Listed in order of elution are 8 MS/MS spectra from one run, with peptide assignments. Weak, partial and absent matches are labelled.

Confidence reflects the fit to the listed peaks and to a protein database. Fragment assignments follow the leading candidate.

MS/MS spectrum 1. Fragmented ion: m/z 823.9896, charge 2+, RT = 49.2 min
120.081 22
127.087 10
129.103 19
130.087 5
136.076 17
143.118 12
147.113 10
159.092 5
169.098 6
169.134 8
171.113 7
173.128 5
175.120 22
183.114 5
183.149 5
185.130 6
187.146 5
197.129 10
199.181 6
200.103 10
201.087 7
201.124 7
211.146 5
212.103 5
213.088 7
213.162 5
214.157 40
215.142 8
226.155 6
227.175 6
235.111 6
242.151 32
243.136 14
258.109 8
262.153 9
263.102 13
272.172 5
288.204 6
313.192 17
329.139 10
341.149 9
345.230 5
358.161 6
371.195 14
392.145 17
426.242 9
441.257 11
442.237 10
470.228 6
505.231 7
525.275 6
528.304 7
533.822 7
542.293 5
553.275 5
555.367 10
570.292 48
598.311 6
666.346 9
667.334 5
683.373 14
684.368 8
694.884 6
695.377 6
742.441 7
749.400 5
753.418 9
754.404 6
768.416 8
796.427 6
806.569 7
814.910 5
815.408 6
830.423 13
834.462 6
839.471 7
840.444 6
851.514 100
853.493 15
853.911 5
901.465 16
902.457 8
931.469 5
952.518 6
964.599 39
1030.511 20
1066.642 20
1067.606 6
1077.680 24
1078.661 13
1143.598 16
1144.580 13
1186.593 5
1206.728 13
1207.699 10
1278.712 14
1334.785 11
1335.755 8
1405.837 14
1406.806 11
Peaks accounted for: 175.120 [y1] | 345.230 [y3] | 555.367 [y5] | 851.514 [y8] | 964.599 [y9] | 1077.680 [y10] | 1206.728 [y11] | 1334.785 [y12] | 1405.837 [y13] | 242.151 [b2] | 313.192 [b3] | 570.292 [b5] | 683.373 [b6] | 666.346 [b6-NH3] | 214.157 [a2] | 542.293 [a5] | 371.195 [internal QEI]
Top hit: [Carbamidomethyl]-ALAQEILPQAPIAVR (70%)

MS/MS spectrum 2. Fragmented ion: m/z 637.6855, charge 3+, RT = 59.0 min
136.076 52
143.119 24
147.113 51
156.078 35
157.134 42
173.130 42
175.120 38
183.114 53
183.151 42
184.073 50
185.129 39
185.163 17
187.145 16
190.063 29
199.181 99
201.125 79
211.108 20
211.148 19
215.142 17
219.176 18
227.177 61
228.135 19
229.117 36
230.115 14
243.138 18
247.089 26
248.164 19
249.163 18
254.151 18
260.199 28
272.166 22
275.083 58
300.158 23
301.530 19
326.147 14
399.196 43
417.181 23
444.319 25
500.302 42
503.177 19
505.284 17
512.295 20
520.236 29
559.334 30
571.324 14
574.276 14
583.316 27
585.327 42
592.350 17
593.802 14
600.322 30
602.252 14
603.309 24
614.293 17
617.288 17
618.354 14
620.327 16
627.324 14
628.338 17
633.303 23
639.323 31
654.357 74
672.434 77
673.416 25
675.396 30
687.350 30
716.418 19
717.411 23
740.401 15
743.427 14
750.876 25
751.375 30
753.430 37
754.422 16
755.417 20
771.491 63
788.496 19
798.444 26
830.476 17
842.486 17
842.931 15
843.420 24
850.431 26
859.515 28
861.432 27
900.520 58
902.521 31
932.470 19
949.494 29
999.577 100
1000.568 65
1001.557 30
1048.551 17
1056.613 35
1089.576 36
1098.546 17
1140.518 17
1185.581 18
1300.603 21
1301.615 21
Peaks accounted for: no assignments
Top hit: not identified

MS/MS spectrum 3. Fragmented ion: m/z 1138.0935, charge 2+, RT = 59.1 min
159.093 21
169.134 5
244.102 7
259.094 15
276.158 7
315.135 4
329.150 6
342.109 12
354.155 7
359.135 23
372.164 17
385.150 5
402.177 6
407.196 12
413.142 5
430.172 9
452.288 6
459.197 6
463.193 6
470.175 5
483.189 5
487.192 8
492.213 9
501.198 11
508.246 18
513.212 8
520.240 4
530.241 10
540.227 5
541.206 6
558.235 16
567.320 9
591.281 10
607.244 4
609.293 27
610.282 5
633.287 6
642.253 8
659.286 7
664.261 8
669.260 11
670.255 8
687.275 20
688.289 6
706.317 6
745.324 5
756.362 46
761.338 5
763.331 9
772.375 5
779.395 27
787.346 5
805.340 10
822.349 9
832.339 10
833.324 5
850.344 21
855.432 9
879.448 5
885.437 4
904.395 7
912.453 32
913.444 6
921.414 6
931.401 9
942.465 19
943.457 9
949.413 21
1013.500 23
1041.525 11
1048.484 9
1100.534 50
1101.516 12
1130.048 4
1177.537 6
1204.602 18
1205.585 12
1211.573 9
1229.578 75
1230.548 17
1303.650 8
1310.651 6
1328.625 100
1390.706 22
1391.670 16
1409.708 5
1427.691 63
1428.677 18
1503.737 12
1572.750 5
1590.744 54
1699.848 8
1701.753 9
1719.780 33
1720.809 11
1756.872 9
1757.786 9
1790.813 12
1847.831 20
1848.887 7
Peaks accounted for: 452.288 [y3] | 567.320 [y4] | 779.395 [y6] | 942.465 [y7] | 1041.525 [y8] | 1204.602 [y9] | 1303.650 [y10] | 1390.706 [y11] | 259.094 [b2] | 772.375 [b7]
Top hit: EEIFGPVLSVYVYPDDK[Methyl]YK (35%)

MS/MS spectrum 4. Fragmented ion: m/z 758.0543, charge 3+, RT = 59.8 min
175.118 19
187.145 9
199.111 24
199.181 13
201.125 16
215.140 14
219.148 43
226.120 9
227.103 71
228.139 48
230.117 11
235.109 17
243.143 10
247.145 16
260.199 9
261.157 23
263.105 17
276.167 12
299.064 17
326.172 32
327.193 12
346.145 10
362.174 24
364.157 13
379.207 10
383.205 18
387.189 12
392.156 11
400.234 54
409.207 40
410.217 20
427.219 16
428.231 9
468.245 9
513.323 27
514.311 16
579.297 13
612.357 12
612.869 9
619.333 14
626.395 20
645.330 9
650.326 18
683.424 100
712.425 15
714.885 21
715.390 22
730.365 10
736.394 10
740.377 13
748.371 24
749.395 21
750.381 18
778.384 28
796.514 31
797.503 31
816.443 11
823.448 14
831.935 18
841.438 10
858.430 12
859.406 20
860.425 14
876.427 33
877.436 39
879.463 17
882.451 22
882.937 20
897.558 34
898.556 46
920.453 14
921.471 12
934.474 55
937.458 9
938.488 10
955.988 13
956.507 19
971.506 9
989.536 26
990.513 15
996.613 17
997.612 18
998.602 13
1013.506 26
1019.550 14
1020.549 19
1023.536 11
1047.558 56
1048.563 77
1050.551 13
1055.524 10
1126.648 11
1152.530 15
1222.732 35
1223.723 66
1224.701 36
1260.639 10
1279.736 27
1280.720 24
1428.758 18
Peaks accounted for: 261.157 [y2] | 1428.758 [y12] | 714.885 [y12++] | 831.935 [y14++] | 882.451 [y15++] | 955.988 [y16++] | 1013.506 [y17++] | 247.145 [b2] | 362.174 [b3] | 749.395 [y13-H2O++] | 219.148 [a2] | 715.390 [y12++ isotope]
Top hit: VFDFTFSPEEMK[Methyl]QLNALNK (20%) / IGITNYEEYSLIQETIEEK (20%) / VFDFTFSPE[Methyl]EMKQLNALNK (10%) / VFDFTFSPEE[Methyl]MKQLNALNK (10%)

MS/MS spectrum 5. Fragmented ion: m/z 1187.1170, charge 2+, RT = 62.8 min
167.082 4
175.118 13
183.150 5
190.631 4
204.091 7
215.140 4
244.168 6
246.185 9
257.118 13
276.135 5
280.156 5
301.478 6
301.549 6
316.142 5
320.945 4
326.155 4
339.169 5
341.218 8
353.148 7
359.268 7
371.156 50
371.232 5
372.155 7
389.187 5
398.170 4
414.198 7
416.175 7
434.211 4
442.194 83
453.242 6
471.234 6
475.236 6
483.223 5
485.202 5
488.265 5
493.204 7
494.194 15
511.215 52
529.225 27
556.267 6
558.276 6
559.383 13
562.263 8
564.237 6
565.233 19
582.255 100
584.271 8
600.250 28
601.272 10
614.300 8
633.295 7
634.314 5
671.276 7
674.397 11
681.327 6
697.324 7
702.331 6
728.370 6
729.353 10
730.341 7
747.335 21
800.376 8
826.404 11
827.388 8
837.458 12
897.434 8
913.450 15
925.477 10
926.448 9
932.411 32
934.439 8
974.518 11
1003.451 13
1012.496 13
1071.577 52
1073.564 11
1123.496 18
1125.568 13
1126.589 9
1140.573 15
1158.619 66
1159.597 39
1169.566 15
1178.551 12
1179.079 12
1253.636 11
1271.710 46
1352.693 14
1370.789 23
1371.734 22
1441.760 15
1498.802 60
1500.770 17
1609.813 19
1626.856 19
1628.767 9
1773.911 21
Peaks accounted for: 246.185 [y2] | 359.268 [y3] | 559.383 [y5] | 674.397 [y6] | 837.458 [y7] | 974.518 [y8] | 1071.577 [y9] | 1158.619 [y10] | 1271.710 [y11] | 1370.789 [y12] | 1498.802 [y14] | 1626.856 [y15] | 257.118 [b2] | 371.156 [b3] | 442.194 [b4] | 529.225 [b5] | 747.335 [b7] | 932.411 [b9] | 1003.451 [b10] | 353.148 [b3-H2O] | 511.215 [b5-H2O] | 582.255 [b6-H2O] | 414.198 [a4] | 276.135 [internal FQ] | 341.218 [internal GAVI] | 371.232 [internal AVIS]
Top hit: [Formyl]-LDNASAFQGAVISPHYDSLLVK (90%)

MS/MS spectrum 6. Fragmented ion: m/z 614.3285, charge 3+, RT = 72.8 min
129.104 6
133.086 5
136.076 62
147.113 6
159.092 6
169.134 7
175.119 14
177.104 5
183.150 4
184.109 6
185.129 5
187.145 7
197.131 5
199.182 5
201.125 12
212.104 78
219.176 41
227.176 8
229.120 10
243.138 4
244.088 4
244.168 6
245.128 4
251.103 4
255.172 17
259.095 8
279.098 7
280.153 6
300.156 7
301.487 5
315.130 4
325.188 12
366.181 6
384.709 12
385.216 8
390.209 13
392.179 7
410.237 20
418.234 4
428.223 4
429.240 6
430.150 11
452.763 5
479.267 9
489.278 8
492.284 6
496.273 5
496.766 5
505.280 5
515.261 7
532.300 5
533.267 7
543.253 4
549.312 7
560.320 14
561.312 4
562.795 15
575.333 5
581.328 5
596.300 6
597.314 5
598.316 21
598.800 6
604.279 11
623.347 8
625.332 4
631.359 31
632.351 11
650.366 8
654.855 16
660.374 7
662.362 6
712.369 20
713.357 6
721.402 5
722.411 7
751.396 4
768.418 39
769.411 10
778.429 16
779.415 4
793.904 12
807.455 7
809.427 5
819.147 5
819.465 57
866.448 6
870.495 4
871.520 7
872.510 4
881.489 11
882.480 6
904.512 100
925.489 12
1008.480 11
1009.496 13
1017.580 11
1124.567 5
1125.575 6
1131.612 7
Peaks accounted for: 175.119 [y1] | 390.209 [y4] | 489.278 [y5] | 560.320 [y6] | 631.359 [y7] | 768.418 [y8] | 384.709 [y8++] | 881.489 [y9] | 505.280 [y10++] | 1124.567 [y11] | 562.795 [y11++] | 598.316 [y12++] | 654.855 [y13++] | 712.369 [y14++] | 793.904 [y15++] | 255.172 [b2] | 418.234 [b3] | 533.267 [b4] | 245.128 [y2-NH3] | 751.396 [y8-NH3] | 496.273 [y10-H2O++] | 496.766 [y10-NH3++] | 227.176 [a2] | 300.156 [internal DLA] | 315.130 [internal ADQ] | 136.076 [imm(Y)] | 1125.575 [y11 isotope]
Top hit: [Formyl]-LLYDLADQLHAAVGASR (80%)

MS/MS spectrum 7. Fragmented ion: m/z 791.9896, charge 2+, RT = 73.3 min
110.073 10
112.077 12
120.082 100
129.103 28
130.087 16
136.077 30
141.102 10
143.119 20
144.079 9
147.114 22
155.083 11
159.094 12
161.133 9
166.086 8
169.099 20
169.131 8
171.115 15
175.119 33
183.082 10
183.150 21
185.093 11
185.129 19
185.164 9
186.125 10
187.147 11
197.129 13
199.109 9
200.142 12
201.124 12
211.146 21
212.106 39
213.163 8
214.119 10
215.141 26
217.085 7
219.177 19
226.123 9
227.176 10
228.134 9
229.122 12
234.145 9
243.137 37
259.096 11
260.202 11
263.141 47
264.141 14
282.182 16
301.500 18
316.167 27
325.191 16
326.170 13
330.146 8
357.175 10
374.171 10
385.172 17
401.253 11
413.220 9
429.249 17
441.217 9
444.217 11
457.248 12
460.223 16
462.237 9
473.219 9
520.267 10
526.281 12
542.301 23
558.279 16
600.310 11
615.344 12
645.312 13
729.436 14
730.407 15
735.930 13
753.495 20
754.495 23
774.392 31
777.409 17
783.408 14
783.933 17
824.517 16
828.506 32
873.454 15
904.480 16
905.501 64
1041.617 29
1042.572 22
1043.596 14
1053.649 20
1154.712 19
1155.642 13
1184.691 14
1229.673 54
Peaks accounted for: no assignments
Top hit: no reliable match

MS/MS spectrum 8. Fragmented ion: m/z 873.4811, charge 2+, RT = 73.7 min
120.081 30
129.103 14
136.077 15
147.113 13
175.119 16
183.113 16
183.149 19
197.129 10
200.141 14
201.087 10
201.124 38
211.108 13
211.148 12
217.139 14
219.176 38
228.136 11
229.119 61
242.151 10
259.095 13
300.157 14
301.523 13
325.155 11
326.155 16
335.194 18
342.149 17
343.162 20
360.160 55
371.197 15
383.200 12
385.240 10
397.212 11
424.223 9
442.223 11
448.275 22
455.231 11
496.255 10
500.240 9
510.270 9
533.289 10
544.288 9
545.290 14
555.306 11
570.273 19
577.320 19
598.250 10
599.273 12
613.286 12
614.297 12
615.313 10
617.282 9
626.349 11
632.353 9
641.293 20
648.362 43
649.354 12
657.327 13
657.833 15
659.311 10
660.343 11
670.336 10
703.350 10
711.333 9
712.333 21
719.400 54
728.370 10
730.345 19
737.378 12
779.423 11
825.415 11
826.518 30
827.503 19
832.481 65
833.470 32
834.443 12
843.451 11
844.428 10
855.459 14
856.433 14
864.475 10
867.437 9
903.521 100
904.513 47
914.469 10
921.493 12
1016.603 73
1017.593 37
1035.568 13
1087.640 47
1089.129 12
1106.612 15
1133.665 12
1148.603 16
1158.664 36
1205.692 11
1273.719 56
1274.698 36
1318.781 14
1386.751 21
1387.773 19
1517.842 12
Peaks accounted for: no assignments
Top hit: unidentified

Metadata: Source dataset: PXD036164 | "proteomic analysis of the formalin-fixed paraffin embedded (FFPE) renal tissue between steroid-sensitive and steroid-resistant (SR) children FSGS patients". The sample comes from Homo sapiens. Protein digestion was performed with trypsin. Run on Q Exactive HF, fragmented with HCD.